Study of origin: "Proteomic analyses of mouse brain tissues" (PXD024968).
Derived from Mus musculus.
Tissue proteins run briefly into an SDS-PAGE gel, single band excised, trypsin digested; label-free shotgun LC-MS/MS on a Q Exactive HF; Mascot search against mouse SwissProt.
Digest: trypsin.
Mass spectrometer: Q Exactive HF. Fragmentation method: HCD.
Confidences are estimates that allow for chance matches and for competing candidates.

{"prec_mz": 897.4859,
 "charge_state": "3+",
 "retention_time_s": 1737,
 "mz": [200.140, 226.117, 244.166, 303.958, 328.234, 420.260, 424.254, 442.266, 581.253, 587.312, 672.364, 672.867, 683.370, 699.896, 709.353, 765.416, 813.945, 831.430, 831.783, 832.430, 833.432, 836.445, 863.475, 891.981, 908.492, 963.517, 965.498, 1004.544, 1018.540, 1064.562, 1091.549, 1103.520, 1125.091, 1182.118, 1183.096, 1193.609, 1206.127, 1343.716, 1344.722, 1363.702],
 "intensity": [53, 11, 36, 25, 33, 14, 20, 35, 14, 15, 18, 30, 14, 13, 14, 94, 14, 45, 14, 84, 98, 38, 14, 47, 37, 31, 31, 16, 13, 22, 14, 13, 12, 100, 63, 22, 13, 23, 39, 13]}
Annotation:
200.140	b2
226.117	int. PQ
244.166	y2
328.234	b3
420.260	int. PPPK
424.254	y4-H2O
442.266	y4
581.253	int. PEEPQ
683.370	b6
699.896	b13²⁺
765.416	y7
813.945	b15²⁺
836.445	y8
863.475	b16²⁺
891.981	y17²⁺
908.492	b8
963.517	b18²⁺
965.498	y9
1004.544	y19²⁺
1064.562	y10
1125.091	b21²⁺
1182.118	y22²⁺
1193.609	y11
1363.702	y13
Possible identities: {"AKKPEEPQPPPKAVEVEAPPEPTPK": 0.99}
Chemical formula: C122H196N30O38 | Explained intensity: 58% | Protein match: Titin (Ttn, A2ASS6) | Measured neutral mass: 2689.436 Da | Order not shown by the fragments: A1-K2, P4-E6, P7-Q8, P9-K12, P19-E21, P22-T23, P24-K25